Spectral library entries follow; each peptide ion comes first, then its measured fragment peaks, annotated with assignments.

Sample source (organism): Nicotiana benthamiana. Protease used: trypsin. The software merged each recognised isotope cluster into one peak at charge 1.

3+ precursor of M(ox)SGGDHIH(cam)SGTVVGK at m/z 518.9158
299.0612;100.0
129.1023;75.4 (y1-H2O)
1037.4962;70.2
649.2717;57.0
809.3026;52.1
204.1342;48.5 (y2)
110.0716;42.7 (H immonium)
147.1127;39.3 (y1)
136.0757;35.6
477.2237;34.7
175.1188;33.2
130.0863;26.7 (y1-NH3)
228.1340;25.1
167.0553;25.0
592.2505;23.7
1407.6971;20.5 (y14)
303.2025;20.3 (y3)
647.3719;20.1 (y7)
841.4521;19.6 (y8)
415.0362;19.2
213.5698;18.8
608.2751;17.8
186.1236;17.4 (y2-H2O)
207.0797;16.7 (a2)
406.1856;16.2
923.3464;15.9
1320.6664;15.9 (y13)
607.2717;14.9
133.0430;14.2
344.9765;14.1
906.3182;13.8
359.0282;13.8
211.1077;12.1
235.0745;11.1 (b2)
101.0713;10.9
167.0927;10.9
539.2573;10.2
405.1549;10.2
276.1658;9.6
102.0554;9.1
Certainty: fairly confident, 85%

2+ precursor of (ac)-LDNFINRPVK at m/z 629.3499
187.1439;100.0
987.5723;25.4 (y8)
128.1070;24.8 (a1)
147.1127;22.6 (y1)
218.1497;20.3
726.4612;20.1 (y6)
129.1022;19.9 (y1-H2O)
101.0713;18.5
1605.7834;18.2
1257.6948;17.8 (p)
613.3777;17.6 (y5)
385.1711;15.6 (b3)
130.0863;14.2 (y1-NH3)
873.5302;13.9 (y7)
1670.7858;13.1
215.1388;12.6
1239.6816;12.4
271.1284;9.5 (b2)
1102.5988;8.5 (y9)
120.0809;8.2 (F immonium)
705.3159;7.8
214.4637;7.8
197.1284;7.3
136.0756;7.1
331.2333;6.7
1226.4727;6.7
143.1178;6.4
294.1812;6.2
785.4397;5.8
169.1334;5.6
253.1177;5.5 (b2-H2O)
1377.7196;4.2
343.2336;4.1 (y3)
181.0607;4.0
234.1232;3.7
225.1230;3.7
243.1336;3.5 (a2)
1222.6616;3.4
201.1232;3.4
142.1226;3.3
Certainty: fairly confident, 90%